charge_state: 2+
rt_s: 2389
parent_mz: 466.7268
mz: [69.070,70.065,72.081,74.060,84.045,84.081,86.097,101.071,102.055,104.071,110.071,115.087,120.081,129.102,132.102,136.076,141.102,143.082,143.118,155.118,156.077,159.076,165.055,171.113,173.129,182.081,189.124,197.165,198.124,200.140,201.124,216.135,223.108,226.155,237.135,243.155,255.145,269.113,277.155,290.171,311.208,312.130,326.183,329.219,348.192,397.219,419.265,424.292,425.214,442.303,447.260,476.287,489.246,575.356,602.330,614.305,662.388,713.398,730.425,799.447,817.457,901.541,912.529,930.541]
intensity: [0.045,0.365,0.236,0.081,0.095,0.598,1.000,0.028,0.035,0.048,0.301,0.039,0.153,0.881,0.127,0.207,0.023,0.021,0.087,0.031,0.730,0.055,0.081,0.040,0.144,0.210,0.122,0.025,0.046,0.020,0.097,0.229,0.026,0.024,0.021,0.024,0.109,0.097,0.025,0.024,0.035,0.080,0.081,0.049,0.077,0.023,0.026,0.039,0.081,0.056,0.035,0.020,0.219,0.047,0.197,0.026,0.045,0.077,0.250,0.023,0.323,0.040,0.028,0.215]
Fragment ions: y1 +Y 182.081, y2 +S 269.113, b3 +SSH 312.130, b4 +L 425.214, a4 397.219, immonium P 70.065, immonium L/I 86.097, immonium H 110.071, immonium Y 136.076
Interpretation: SSHLPAASY
Reliability: strong
Calculated mass: 931.4399 Da
Protein: Coagulation factor VIII (F8, P00451)
Organism: Homo sapiens

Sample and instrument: Species in the dataset: Homo sapiens and Human immunodeficiency virus 1. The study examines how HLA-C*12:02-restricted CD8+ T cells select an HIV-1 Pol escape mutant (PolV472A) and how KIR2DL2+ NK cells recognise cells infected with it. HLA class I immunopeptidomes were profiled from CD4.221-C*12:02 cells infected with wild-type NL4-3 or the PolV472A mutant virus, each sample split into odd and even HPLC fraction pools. Conditions of this sample: strain: CD4.221-C*12:02; material: B lymphoblastoid cells; treatment: HIV-1 NL4-3 PolV472A infection; genotype: virus Pol V472A mutant; time: 3 days post infection; extract: HLA class I peptides (W6/32 immunoprecipitation); fraction: even fraction pool. The analysis was done without digesting the sample with a protease. The peptides were measured on Q Exactive HF.